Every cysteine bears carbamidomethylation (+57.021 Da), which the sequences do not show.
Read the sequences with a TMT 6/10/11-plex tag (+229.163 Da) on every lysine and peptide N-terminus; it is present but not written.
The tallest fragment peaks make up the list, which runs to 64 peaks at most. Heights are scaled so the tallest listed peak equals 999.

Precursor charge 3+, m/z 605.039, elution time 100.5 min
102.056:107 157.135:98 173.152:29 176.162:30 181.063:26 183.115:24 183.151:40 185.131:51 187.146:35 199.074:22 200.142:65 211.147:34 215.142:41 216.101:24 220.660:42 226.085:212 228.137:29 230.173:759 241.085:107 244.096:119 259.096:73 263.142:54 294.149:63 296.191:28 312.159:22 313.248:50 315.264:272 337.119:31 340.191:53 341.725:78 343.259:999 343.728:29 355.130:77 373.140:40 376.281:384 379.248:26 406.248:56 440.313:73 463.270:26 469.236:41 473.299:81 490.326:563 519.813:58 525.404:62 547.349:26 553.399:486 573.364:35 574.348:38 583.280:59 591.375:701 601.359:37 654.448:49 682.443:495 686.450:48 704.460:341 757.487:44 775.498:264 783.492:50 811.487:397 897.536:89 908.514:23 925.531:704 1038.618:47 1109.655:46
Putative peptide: LPLEENIALTNK
Assignment confidence: almost certain, 99%
Next best: none close
Modified residues: only the fixed ones
Chemical formula: C76[13C]8H143N17[15N]2O24
Intensity explained: 93%
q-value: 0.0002
Source protein: Fructose-1,6-bisphosphate aldolase, class II (Dhaf_4839, B8FZ82)
Species: Desulfitobacterium hafniense
Observed mass: 1812.095 Da
Residues whose order the peaks leave open: none
What each peak is: 102.056 [imm. E], 157.135 [int IA-28], 183.151 [int PL-28], 185.131 [int IA], 187.146 [int LT-28], 200.142 [int NI-28], 211.147 [int PL], 215.142 [int LT], 216.101 [int TN], 226.085 [int EN-18], 228.137 [int NI], 230.173 [intact tag], 241.085 [int EE-18], 244.096 [int EN], 259.096 [int EE], 296.191 [y3^2], 315.264 [a1], 340.191 [int PLE], 343.259 [b1], 343.728 [y4-18^2], 355.130 [int EEN-18], 373.140 [int EEN], 376.281 [y1], 379.248 [y5-18^2], 440.313 [b2], 469.236 [int PLEE], 473.299 [y2-17], 490.326 [y2], 525.404 [a3], 553.399 [b3], 573.364 [y3-18], 574.348 [y3-17], 583.280 [int PLEEN], 591.375 [y3], 654.448 [a4], 682.443 [b4], 686.450 [y4-18], 704.460 [y4], 757.487 [y5-18], 775.498 [y5], 783.492 [a5], 811.487 [b5], 897.536 [a6], 908.514 [b6-17], 925.531 [b6], 1038.618 [b7], 1109.655 [b8]

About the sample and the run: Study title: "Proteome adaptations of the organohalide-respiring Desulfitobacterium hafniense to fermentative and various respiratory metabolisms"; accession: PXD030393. The sample was prepared from Desulfitobacterium hafniense DCB-2. Recorded for this sample: strain: DCB-2; material: cells; extract: OFF-Gel peptide fraction; fraction: 02. Enzyme used for proteolysis: trypsin. Mass spectrometer Orbitrap Fusion Lumos, fragmentation HCD.